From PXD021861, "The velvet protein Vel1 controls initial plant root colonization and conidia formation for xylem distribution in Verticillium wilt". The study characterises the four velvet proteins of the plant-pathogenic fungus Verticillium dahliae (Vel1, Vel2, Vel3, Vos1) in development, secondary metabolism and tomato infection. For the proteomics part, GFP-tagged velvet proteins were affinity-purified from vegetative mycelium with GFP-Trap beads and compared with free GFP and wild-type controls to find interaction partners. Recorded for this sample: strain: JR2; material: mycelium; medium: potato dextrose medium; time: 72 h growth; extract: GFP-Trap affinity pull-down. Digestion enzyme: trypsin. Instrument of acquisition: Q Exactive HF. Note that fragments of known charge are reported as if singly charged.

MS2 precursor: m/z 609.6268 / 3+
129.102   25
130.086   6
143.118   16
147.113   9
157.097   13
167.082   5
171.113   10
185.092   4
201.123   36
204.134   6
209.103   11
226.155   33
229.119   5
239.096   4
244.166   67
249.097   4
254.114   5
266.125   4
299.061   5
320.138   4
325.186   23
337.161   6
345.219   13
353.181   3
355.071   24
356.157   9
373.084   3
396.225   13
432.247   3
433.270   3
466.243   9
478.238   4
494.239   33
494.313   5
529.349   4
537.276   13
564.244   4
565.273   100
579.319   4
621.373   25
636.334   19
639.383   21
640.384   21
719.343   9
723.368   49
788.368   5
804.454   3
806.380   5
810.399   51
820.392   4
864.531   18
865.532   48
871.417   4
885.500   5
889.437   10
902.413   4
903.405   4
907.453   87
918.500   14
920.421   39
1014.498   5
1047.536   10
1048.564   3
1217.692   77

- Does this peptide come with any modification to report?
  No, there is none to report.

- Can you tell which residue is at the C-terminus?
  Lysine, i.e. K.

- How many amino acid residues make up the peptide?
  18 residues long.

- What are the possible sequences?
  - DIQHAPGSNPSSGFSTPK	99%

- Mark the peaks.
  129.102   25 y1-H2O
130.086   6 y1-NH3
143.118   16 ?
147.113   9 y1
157.097   13 internal PS-CO
167.082   5 internal PS-H2O
171.113   10 ?
185.092   4 internal PS
201.123   36 a2
204.134   6 ?
209.103   11 internal HA
226.155   33 y2-H2O
229.119   5 b2
239.096   4 ?
244.166   67 y2
249.097   4 ?
254.114   5 ?
266.125   4 internal QH
299.061   5 ?
320.138   4 ?
325.186   23 ?
337.161   6 internal QHA
345.219   13 ?
353.181   3 y7-H2O++
355.071   24 ?
356.157   9 internal PGSN
373.084   3 ?
396.225   13 ?
432.247   3 y4
433.270   3 ?
466.243   9 a4
478.238   4 ?
494.239   33 b4
494.313   5 ?
529.349   4 ?
537.276   13 a5
564.244   4 ?
565.273   100 b5
579.319   4 y5
621.373   25 ?
636.334   19 y6
639.383   21 ?
640.384   21 ?
719.343   9 b7
723.368   49 y7
788.368   5 b8-H2O
804.454   3 ?
806.380   5 b8
810.399   51 y8
820.392   4 ?
864.531   18 ?
865.532   48 ?
871.417   4 ?
885.500   5 ?
889.437   10 y9-H2O
902.413   4 b9-H2O
903.405   4 b9-NH3
907.453   87 y9
918.500   14 ?
920.421   39 b9
1014.498   5 ?
1047.536   10 ?
1048.564   3 ?
1217.692   77 ?

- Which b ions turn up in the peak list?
  b2, b4, b5, b7, b8 and b9.

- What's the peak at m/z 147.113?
  m/z 147.113 = y1; the last residue (K), charge 1+.